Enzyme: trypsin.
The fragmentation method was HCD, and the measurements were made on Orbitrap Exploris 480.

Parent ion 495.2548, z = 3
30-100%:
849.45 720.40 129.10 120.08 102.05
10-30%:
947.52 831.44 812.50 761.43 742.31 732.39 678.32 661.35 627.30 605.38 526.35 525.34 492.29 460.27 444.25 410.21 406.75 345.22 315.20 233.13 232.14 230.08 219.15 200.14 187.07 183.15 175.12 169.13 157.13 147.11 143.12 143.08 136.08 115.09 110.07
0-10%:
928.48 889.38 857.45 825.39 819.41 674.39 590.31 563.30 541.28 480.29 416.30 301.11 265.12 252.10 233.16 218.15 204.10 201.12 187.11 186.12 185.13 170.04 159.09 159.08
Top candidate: KKEFVDSLFGENA
Probability: 90%
Modified residues: none | Formula: C67H102N16O22 | Theoretical neutral mass: 1482.7355 Da | Bond coverage: 4 of 12 | Precursor neutral mass: 1482.743 Da | Stretches of unproven order: E3-L8, F9-E11, N12-A13
Peak labels: 204.10 is y2, 678.32 is y12 2+, 129.10 is b2 2+, 947.52 is b8, 187.07 is y2-NH3, 301.11 is int. GEN, 102.05 is imm. E, 120.08 is imm. F